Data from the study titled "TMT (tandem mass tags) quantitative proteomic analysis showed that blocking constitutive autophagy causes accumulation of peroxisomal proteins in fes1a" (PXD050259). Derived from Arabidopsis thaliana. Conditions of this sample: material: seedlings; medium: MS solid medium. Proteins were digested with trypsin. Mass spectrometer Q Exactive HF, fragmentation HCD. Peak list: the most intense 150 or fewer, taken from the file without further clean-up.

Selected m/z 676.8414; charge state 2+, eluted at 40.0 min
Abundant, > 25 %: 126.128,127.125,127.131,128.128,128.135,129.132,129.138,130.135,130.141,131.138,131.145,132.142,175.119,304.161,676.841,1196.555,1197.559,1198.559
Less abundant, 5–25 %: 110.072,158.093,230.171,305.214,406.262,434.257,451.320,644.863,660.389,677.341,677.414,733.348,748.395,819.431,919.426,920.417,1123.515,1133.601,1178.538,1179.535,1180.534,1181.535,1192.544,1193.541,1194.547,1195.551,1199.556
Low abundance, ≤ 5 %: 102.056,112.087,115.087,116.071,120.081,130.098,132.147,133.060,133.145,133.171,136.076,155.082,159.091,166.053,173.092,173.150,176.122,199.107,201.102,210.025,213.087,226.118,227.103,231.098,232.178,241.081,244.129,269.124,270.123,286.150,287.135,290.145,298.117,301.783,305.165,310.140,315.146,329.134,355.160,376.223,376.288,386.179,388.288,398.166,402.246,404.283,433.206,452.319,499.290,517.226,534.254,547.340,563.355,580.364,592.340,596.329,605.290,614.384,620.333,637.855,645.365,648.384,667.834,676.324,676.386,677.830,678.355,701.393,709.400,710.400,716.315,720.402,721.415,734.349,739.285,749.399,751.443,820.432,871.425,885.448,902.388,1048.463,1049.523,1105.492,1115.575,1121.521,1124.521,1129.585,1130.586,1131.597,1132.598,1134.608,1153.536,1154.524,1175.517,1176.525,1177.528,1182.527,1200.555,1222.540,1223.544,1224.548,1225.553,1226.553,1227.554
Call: (+304.21)-EWGAATEER (high)
Mods: a TMTpro tag on the N-terminus
Elemental formula: C52[13C]7H90N14[15N]2O20
Calculated monoisotopic mass: 1351.6693 Da
Explained intensity: 69%
Cleavages seen: 7 of 8
Precursor neutral mass: 1351.668 Da
Residues the ladder does not order: G3-A4
Ion assignments: reporter at 128.128; reporter at 129.132; reporter at 131.145; reporter at 130.141; reporter at 132.142; reporter at 128.135; reporter at 126.128; reporter at 130.135; reporter at 129.138; reporter at 127.125; reporter at 127.131; reporter at 131.138; y1+ at 175.119; precursor++ at 676.841; y2+ at 304.161; y8+ at 919.426; precursor++ 13C at 677.341; b1+ at 434.257; tag ion at 305.214; b4+ at 748.395; y1-NH3+ at 158.093; b5+ at 819.431; a1+ at 406.262; y7+ at 733.348; Imm-E at 102.056; Imm-R-NH3 at 112.087; y2-NH3+ at 287.135; b7+ at 1049.523; int(WGA) at 315.146; b2+ at 620.333; y5+ at 605.290; b4+ 13C at 749.399; a4+ at 720.402; y2+ 13C at 305.165; precursor-H2O++ at 667.834; y4-NH3+ at 517.226; y3+ at 433.206; reporter at 133.145; y4+ at 534.254; Imm-W at 159.091; reporter at 132.147; int(AAT-H2O) at 226.118; a2+ at 592.340; y2-H2O+ at 286.150; b5+ 13C at 820.432; y7+ 13C at 734.349; int(AAT) at 244.129; y1+ 13C at 176.122; y7-NH3+ at 716.315